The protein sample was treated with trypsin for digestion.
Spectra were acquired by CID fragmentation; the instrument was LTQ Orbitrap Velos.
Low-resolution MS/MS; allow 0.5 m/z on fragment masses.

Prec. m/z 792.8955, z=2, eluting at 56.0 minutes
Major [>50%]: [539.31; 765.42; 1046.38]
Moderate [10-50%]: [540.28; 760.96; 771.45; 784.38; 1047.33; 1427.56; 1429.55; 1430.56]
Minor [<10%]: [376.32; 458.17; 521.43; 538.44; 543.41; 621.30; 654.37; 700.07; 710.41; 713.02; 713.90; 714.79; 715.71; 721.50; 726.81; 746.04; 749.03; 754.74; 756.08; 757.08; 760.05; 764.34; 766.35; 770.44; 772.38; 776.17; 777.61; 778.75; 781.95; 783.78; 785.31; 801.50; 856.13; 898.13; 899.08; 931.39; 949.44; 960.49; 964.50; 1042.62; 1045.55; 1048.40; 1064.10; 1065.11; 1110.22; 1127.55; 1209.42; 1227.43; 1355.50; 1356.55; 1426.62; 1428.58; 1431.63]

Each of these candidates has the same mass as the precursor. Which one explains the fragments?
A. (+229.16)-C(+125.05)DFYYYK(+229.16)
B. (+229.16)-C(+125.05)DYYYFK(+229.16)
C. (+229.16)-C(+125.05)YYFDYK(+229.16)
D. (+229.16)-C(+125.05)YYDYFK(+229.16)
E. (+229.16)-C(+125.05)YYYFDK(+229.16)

It's C: (+229.16)-C(+125.05)YYFDYK(+229.16). b and y ions matched: 6 for A, 5 for B, 12 for C, 9 for D and 8 for E.

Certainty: firm
Assigned peaks:
y1: 376.32
b1: 458.17
y2: 539.31
y2 isotope: 540.28
b2: 621.30
y3: 654.37
y4: 801.50
b4: 931.39
y5: 964.50
b5: 1046.38
b5 isotope: 1047.33
y6: 1127.55
b6: 1209.42